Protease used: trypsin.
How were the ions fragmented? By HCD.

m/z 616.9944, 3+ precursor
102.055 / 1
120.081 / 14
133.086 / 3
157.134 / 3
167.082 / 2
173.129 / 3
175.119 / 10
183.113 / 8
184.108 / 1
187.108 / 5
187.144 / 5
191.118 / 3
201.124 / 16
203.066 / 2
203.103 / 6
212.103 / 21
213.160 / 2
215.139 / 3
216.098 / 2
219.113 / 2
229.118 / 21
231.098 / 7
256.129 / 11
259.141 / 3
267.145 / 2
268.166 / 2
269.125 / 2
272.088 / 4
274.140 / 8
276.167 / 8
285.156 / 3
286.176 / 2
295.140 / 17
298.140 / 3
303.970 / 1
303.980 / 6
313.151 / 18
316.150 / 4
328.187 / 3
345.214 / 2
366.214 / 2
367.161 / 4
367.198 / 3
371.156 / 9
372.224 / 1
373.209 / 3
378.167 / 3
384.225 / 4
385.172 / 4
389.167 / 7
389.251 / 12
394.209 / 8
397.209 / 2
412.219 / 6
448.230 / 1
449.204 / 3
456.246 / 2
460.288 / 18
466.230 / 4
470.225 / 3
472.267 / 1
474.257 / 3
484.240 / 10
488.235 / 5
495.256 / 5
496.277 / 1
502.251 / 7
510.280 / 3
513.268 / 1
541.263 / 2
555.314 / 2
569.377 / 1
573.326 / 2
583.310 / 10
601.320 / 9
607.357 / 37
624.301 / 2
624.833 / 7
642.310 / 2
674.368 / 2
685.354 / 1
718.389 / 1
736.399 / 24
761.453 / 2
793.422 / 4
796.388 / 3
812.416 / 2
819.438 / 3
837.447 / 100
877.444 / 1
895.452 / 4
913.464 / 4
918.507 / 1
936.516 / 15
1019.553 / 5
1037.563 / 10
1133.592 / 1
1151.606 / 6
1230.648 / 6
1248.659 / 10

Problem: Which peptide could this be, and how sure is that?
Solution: LDSSVVPNTVTEFAITR
Estimated confidence: 99%

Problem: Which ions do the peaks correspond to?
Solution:
- 175.12: y1+ +R
- 276.17: y2+ +T
- 389.25: y3+ +I
- 460.29: y4+ +A
- 607.36: y5+ +F
- 736.40: y6+ +E
- 837.45: y7+ +T
- 936.52: y8+ +V
- 1037.56: y9+ +T
- 1151.61: y10+ +N
- 1248.66: y11+ +P
- 624.83: y11++
- 674.37: y12++ +V
- 229.12: b2+ +LD
- 316.15: b3+ +S
- 502.25: b5+ +SV
- 601.32: b6+ +V
- 812.42: b8+ +PN
- 913.46: b9+ +T
- 259.14: y2-NH3+
- 372.22: y3-NH3+
- 718.39: y6-H2O+
- 819.44: y7-H2O+
- 918.51: y8-H2O+
- 1019.55: y9-H2O+
- 510.28: y9-H2O++
- 1133.59: y10-H2O+
- 1230.65: y11-H2O+
- 298.14: b3-H2O+
- 385.17: b4-H2O+
- 484.24: b5-H2O+
- 583.31: b6-H2O+
- 895.45: b9-H2O+
- 201.12: a2+
- 474.26: a5+
- 573.33: a6+
- 184.11: int PN-CO
- 187.11: int SV
- 187.14: int IT-CO
- 191.12: int FA-CO
- 203.07: int DS
- 203.10: int TE-CO
- 212.10: int PN
- 215.14: int IT
- 216.10: int NT
- 219.11: int FA
- 231.10: int TE
- 256.13: int SSV-H2O
- 268.17: int SVV-H2O
- 274.14: int SSV
- 286.18: int SVV
- 295.14: int PNT-H2O
- 313.15: int PNT
- 373.21: int SSVV
- 378.17: int TEF
- 389.17: int DSSV
- 412.22: int VPNT
- 449.20: int TEFA
- 513.27: int PNTVT
- 642.31: int PNTVTE
- 102.06: imm. E
- 120.08: imm. F

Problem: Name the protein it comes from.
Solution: Tenascin-R (Tnr, Q8BYI9), residues 906 to 922.

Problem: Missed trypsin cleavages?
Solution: No site was missed.

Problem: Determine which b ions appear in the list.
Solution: b2, b3, b5, b6, b8 and b9.

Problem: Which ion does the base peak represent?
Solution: m/z 837.447 is identified as y7+, representing the last 7 residues (TEFAITR), charge 1+.